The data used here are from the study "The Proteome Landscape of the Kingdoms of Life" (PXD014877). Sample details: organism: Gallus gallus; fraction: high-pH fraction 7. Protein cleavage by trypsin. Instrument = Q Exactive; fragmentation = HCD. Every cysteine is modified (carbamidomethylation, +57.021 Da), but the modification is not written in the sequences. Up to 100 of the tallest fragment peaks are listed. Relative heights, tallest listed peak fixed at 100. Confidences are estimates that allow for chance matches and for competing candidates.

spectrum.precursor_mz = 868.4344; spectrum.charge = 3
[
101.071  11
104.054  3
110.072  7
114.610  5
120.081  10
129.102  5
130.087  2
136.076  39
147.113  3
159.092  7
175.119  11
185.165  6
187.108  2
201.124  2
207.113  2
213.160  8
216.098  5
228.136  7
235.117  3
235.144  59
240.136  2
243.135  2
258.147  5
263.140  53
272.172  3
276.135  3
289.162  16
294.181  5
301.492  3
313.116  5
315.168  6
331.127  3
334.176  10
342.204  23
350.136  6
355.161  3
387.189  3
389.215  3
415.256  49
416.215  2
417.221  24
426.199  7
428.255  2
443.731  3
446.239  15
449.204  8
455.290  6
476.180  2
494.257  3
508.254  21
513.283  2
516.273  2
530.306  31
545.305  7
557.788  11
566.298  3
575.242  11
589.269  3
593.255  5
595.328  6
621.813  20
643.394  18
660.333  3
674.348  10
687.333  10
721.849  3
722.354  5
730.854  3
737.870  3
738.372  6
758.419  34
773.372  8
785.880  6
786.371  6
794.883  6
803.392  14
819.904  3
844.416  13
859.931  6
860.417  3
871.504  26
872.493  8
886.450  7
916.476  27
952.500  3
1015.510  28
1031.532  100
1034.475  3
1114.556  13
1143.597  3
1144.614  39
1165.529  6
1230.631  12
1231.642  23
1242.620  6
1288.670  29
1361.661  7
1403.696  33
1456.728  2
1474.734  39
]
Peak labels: 147.113 = y1; 389.215 = y3; 446.239 = y4; 545.305 = y5; 674.348 = y6; 803.392 = y7; 916.476 = y8; 1143.597 = y10; 1230.631 = y11; 1361.661 = y12; 773.372 = b7; 387.189 = b7(2+); 886.450 = b8; 443.731 = b8(2+); 1015.510 = b9; 508.254 = b9(2+); 1114.556 = b10; 557.788 = b10(2+); 1242.620 = b11; 621.813 = b11(2+); 687.333 = b12(2+); 730.854 = b13(2+); 794.883 = b14(2+); 844.416 = b15(2+); 129.102 = y1-H2O; 130.087 = y1-NH3; 258.147 = y2-NH3; 786.371 = y7-NH3; 721.849 = b13-H2O(2+); 785.880 = b14-H2O(2+); 315.168 = int. SQV; 342.204 = int. LEV; 101.071 = immonium Q; 104.054 = immonium M; 110.072 = immonium H
Top candidate: LHAHNAELEVQMSQVLEEVGNQK (confidence 99%)
Modifications: none; Elemental formula: C110H179N33O38S; Theoretical neutral mass: 2602.2809 Da; Precursor error: +0.2 ppm; Explained intensity: 28%; Backbone bonds with an ion: 15 of 22; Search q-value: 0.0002; Protein's organism: Gallus gallus